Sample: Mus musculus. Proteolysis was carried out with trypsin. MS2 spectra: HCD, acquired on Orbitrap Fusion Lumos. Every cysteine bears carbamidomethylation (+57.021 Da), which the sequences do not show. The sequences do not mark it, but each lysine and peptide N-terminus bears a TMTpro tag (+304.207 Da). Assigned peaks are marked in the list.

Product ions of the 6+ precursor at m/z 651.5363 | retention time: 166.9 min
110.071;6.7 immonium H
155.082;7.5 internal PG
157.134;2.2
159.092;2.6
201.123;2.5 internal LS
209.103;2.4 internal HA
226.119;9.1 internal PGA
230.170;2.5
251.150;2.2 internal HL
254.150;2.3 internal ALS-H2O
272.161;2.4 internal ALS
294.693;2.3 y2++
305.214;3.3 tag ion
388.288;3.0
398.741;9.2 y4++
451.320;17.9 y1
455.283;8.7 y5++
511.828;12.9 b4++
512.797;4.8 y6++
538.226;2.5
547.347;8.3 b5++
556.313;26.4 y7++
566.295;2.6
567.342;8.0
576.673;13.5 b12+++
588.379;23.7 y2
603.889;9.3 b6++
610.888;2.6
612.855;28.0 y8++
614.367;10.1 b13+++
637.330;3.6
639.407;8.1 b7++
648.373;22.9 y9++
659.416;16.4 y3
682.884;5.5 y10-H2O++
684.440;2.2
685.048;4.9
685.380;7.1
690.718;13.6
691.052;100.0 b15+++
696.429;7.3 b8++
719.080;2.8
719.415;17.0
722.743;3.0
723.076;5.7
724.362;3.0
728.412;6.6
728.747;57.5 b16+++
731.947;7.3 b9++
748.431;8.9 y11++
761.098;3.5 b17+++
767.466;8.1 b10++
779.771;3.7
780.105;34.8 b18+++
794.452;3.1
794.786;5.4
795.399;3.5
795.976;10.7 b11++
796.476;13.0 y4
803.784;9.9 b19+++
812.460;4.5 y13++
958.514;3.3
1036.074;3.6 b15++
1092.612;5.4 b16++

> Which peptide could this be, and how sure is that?
KVADALANAAGHLDDLPGALSALSDLHAHK (prob. 0.99)